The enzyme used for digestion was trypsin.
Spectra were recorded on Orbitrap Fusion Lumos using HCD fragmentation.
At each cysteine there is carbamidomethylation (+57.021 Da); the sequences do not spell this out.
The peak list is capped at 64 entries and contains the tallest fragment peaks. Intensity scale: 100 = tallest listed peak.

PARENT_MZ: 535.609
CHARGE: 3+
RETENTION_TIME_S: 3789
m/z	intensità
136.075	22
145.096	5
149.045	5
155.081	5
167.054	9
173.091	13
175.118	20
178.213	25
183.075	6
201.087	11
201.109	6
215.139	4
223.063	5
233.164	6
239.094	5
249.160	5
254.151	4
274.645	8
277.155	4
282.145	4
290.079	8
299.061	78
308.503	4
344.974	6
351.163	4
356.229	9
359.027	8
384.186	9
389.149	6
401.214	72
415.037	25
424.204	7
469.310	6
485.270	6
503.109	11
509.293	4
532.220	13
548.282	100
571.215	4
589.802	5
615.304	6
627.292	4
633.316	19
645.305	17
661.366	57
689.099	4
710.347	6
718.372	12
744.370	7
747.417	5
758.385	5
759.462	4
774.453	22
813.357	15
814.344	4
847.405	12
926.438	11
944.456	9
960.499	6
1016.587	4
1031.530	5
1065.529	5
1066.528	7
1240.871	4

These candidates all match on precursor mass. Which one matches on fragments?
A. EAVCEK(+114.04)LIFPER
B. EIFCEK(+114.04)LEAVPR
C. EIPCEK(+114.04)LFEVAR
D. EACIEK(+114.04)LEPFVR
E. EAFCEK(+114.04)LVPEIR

A

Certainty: high, 99%
Annotated peaks: 173.091 (a2+), 175.118 (y1+), 183.075 (b2-H2O+), 201.087 (b2+), 201.109 (y3++), 274.645 (y4++), 282.145 (b3-H2O+), 290.079 (internal CE), 356.229 (internal K(+114.04)L), 384.186 (y3-NH3+), 389.149 (internal VCE), 401.214 (y3+), 469.310 (internal K(+114.04)LI), 485.270 (internal EK(+114.04)L), 532.220 (internal CEK(+114.04)), 548.282 (y4+), 571.215 (b5-H2O+), 645.305 (internal CEK(+114.04)L), 661.366 (y5+), 774.453 (y6+), 813.357 (b6-H2O+), 814.344 (b6-NH3+), 926.438 (b7-H2O+), 944.456 (b7+), 1016.587 (y7+)